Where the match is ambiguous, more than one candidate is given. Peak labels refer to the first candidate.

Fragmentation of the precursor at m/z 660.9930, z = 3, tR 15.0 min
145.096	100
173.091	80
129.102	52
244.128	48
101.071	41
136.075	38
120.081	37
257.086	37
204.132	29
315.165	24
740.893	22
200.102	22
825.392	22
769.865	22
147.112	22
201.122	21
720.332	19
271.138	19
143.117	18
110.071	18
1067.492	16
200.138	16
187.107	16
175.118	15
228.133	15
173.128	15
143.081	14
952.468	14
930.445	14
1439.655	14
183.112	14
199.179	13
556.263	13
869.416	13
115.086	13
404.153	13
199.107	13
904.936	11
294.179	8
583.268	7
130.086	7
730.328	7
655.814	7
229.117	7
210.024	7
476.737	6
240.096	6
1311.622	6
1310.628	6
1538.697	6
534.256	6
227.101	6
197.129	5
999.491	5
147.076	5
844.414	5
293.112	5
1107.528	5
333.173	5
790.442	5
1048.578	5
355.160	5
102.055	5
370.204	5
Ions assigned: [(147.112, "y1 +K"), (333.173, "y2 +E(+57.02)"), (583.268, "y4 +SY"), (730.328, "y5 +F"), (930.445, "y7 +SL"), (1067.492, "y8 +H"), (534.256, "y8^2"), (1310.628, "y11 +GSV"), (655.814, "y11^2"), (1439.655, "y12 +E"), (720.332, "y12^2"), (769.865, "y13^2 +V"), (869.416, "y15^2 +AQ"), (904.936, "y16^2 +A"), (173.091, "b2 +TA"), (244.128, "b3 +A"), (315.165, "b4 +A"), (129.102, "y1-H2O"), (130.086, "y1-NH3"), (825.392, "y14-NH3^2"), (145.096, "a2"), (115.086, "int(AA-CO)"), (143.081, "int(AA)"), (173.128, "int(SL-CO)"), (183.112, "int(SL-H2O)"), (187.107, "int(SV)"), (200.102, "int(AQ)"), (200.138, "int(QV-CO)"), (201.122, "int(SL)"), (228.133, "int(QV)"), (229.117, "int(VE)"), (271.138, "int(AAQ)"), (370.204, "int(AAQV)"), (101.071, "imm(Q)"), (102.055, "imm(E)"), (110.071, "imm(H)"), (120.081, "imm(F)"), (136.075, "imm(Y)"), (1311.622, "y11 isotope")]
Candidate peptides:
1. TAAAQVEGSVHSLFSYE(+57.02)K (0.75)
Neutral mass: 1979.957 Da

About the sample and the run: The study covers Dictyostelium discoideum and Salmonella enterica subsp. enterica serovar Typhimurium str. 14028S. Vacuole-enriched fractions run on NuPAGE 4-12% gel, each lane cut into 10 slices, reduced, alkylated, in-gel trypsin digestion, C18 desalting; nano-LC (EASY-nLC 1000, 15 cm C18, 30 min gradient) on Q Exactive Plus, DDA top-10 HCD. The sample: fraction: gel slice 5. Digest: trypsin. Fragmentation by HCD.